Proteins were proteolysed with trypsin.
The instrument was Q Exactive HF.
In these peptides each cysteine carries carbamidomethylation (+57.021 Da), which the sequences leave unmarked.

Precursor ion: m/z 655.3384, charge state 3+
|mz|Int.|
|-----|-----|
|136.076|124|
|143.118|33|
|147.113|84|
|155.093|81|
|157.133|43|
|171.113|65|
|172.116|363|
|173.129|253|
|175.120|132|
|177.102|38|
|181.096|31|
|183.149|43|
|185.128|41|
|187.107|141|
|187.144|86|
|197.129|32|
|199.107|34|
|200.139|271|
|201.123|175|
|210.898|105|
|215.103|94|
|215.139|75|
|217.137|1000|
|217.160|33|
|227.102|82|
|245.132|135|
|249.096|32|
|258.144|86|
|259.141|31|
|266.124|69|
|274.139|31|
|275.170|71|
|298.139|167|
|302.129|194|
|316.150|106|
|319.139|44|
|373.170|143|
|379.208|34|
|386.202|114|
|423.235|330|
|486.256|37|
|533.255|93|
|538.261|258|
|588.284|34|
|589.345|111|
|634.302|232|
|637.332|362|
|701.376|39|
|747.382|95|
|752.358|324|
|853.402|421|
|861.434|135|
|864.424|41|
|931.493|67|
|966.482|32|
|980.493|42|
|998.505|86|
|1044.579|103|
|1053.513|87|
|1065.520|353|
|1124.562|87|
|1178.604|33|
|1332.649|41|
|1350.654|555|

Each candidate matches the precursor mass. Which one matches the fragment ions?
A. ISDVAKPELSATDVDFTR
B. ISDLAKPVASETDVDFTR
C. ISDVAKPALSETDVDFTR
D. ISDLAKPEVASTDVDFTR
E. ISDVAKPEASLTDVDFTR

Choice E, ISDVAKPEASLTDVDFTR.

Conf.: 99%
Labelled peaks:
y1 175.120
y3 423.235
y4 538.261
y5 637.332
y6 752.358
y7 853.402
y8 966.482
y9 1053.513
y10 1124.562
y12 1350.654
b2 201.123
b3 316.150
b5 486.256
b10 998.505
y2-NH3 259.141
y12-H2O 1332.649
b3-H2O 298.139
b10-H2O 980.493
a2 173.129
VA-CO internal 143.118
VA internal 171.113
DV-CO internal 187.107
LT-CO internal 187.144
LT-H2O internal 197.129
PE-CO internal 199.107
AK internal 200.139
DV internal 215.103
LT internal 215.139
PE internal 227.102
SDVA internal 373.170